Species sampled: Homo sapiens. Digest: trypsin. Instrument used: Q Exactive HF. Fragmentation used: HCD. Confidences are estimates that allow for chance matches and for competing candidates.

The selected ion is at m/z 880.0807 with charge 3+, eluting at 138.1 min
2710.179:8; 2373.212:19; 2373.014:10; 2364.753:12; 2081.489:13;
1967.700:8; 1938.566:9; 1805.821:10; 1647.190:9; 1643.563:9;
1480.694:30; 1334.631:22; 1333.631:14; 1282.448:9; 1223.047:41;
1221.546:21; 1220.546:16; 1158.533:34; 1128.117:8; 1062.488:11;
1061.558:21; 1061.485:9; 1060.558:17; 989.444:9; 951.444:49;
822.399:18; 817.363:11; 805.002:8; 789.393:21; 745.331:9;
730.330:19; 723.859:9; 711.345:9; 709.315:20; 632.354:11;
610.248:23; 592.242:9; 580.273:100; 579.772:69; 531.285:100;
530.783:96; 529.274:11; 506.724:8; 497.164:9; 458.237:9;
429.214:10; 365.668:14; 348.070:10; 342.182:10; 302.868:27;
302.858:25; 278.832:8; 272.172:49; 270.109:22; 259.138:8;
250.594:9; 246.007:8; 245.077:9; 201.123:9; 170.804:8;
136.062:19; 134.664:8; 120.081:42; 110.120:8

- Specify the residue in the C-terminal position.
  Arginine, i.e. R.

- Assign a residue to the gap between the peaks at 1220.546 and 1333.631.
  They sit 113.085 apart, and that matches leucine or isoleucine (L/I) (residue mass 113.084).

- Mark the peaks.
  [(272.172, "y2 +PR"), (730.330, "y6"), (365.668, "y6++"), (817.363, "y7 +S"), (1061.485, "y9 +PF"), (1158.533, "y10 +P"), (579.772, "y10++"), (497.164, "b4"), (610.248, "b5 +I"), (709.315, "b6 +V"), (822.399, "b7 +L"), (951.444, "b8 +E"), (1220.546, "b11 +PGD"), (1333.631, "b12 +L"), (1480.694, "b13 +F"), (632.354, "y6-H3PO4"), (1060.558, "y10-H3PO4"), (530.783, "y10-H3PO4++"), (592.242, "b5-H2O"), (245.077, "int(DE)"), (270.109, "int(PGD)"), (342.182, "int(FPP)"), (429.214, "int(PPFS)"), (120.081, "imm. F"), (531.285, "y10-H3PO4++ iso1"), (1061.558, "y10-H3PO4 iso1"), (1062.488, "y9 iso1"), (1221.546, "b11 iso1"), (1334.631, "b12 iso1")]

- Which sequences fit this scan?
  DDEHIVLEPGDLFPPFSPPPS[Phospho]PR 99%

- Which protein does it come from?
  Transmembrane protein 94 (TMEM94, Q12767), residues 205 to 227.